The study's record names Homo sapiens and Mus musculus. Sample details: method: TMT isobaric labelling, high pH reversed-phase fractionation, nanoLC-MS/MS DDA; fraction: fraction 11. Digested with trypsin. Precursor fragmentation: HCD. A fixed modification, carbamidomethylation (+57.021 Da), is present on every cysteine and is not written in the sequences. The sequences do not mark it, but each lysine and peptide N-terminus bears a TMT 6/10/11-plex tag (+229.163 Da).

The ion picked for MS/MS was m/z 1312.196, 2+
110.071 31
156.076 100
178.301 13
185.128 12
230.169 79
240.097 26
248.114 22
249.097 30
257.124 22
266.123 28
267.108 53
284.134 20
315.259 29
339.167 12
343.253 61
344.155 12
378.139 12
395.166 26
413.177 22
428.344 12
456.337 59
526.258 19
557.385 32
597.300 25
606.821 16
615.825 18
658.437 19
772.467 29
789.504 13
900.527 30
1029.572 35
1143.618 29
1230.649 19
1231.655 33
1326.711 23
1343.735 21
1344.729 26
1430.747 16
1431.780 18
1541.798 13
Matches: {"LITTNQENSLSQQQVLALEQH": 0.99}
PTMs: only the fixed ones | Elemental formula: C109[13C]4H188N31[15N]O39 | Explained intensity: 81% | Protein's organism: Mus musculus | Measured neutral mass: 2622.377 Da | Specificity: one end was not made by the enzyme
Matched peaks: 110.071 (imm H), 156.076 (y1), 185.128 (internal LA), 230.169 (cleaved tag), 257.124 (internal QQ), 266.123 (y2-H2O), 267.108 (y2-NH3), 284.134 (y2), 315.259 (a1), 343.253 (b1), 344.155 (internal TNQ), 395.166 (y3-H2O), 413.177 (y3), 428.344 (a2), 456.337 (b2), 526.258 (y4), 557.385 (b3), 597.300 (y5), 658.437 (b4), 772.467 (b5), 900.527 (b6), 1029.572 (b7), 1143.618 (b8), 1230.649 (b9), 1326.711 (b10-NH3), 1343.735 (b10), 1344.729 (b10 isotope), 1430.747 (b11), 1541.798 (b12-NH3)